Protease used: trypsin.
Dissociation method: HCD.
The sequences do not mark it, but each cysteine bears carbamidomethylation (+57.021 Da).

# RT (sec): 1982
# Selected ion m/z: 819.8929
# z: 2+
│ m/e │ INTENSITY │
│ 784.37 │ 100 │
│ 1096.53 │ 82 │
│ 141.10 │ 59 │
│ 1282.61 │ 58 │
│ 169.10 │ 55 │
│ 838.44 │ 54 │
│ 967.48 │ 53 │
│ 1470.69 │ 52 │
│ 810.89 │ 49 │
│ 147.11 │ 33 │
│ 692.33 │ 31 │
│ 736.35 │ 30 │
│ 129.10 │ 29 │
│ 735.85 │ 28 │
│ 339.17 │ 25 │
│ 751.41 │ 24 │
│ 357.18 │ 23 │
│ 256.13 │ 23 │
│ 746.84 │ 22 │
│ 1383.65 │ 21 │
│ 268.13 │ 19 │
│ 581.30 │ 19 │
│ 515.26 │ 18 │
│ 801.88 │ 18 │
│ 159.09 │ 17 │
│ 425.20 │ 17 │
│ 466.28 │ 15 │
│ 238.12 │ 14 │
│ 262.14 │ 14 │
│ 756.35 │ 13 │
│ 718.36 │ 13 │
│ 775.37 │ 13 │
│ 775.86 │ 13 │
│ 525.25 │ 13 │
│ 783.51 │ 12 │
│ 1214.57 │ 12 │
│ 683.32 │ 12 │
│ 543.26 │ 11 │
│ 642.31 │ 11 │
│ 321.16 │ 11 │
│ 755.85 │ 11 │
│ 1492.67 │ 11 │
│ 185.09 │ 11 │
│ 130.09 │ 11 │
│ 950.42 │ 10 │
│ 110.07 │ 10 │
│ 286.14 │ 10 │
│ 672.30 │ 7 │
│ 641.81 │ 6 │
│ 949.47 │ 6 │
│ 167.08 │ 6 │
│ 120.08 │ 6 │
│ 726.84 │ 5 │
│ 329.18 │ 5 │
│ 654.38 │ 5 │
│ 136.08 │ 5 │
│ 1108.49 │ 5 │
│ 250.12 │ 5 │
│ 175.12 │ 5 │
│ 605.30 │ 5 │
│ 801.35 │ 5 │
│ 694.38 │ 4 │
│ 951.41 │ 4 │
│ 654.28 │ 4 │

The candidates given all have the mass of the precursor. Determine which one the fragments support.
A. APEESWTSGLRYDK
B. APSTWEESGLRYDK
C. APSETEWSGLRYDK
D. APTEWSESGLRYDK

Candidate B. b and y ions with a match: 15 for A, 25 for B, 18 for C and 17 for D.

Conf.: 99%
Ions assigned: y1 (147.11); y2 (262.14); y3 (425.20); y4 (581.30); y5 (694.38); y6 (751.41); y7 (838.44); y8 (967.48); y9 (1096.53); y10 (1282.61); y10^2 (641.81); y11 (1383.65); y11^2 (692.33); y12 (1470.69); y12^2 (735.85); y13^2 (784.37); b2 (169.10); b3 (256.13); b4 (357.18); b5 (543.26); b6 (672.30); b7 (801.35); b11 (1214.57); b13 (1492.67); b13^2 (746.84); y1-H2O (129.10); y1-NH3 (130.09); y8-H2O (949.47); y11-H2O^2 (683.32); y12-H2O^2 (726.84); y13-H2O^2 (775.37); y13-NH3^2 (775.86); b3-H2O (238.12); b4-H2O (339.17); b5-H2O (525.25); b6-H2O (654.28); a2 (141.10); a4 (329.18); a5 (515.26); precursor-H2O^2 (810.89); int. PS-H2O (167.08); int. PS (185.09); int. PST-H2O (268.13); int. PST (286.14); imm(Y) (136.08); imm(W) (159.09); y12^2 13C (736.35)